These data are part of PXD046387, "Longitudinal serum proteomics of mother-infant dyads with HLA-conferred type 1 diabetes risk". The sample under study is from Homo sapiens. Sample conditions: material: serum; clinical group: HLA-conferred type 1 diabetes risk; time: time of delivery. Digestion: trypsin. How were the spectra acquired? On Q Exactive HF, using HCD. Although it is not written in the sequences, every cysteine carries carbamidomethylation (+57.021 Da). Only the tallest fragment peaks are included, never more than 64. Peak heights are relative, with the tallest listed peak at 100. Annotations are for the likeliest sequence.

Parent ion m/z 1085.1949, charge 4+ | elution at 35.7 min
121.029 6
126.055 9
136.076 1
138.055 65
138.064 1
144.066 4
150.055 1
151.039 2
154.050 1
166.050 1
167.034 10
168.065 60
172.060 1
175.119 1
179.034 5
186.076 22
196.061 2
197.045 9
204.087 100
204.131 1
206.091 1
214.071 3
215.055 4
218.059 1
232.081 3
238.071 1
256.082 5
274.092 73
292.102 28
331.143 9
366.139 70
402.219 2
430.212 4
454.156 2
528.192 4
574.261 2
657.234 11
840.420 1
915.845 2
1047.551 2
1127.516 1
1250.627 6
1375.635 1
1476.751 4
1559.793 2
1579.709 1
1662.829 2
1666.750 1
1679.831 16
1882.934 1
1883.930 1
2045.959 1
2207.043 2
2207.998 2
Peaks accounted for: imm(Y) at 136.076, ox HexNAc fragment at 138.055, ox HexNAc fragment at 144.066, ox HexNAc-2H2O at 168.065, ox HexNAc-H2O at 186.076, ox HexNAc at 204.087, b2+ at 218.059, ox NeuAc-H2O at 274.092, ox NeuAc at 292.102, b3+ at 331.143, ox HexHexNAc at 366.139, a4+ at 402.219, b4+ at 430.212, ox Hex2HexNAc at 528.192, ox HexHexNAcNeuAc at 657.234, Y1++ at 840.420, y9+ at 1047.551, Y0+ at 1476.751, Y1+ at 1679.831, Y2+ at 1882.934, Y2+ 13C at 1883.930, Y4+ at 2207.043
Potential peptides:
1. CGLVPVLAENYN[Glycan:HexNAc5Hex6NeuAc3]K 0.90
PTMs: an N-glycan of composition HexNAc5Hex6NeuAc3 on N12 | Theoretical neutral mass: 4336.7443 Da | Mass error: +1.4 ppm | Matched intensity: 84% | Protein's organism: Homo sapiens | Neutral mass: 4336.750 Da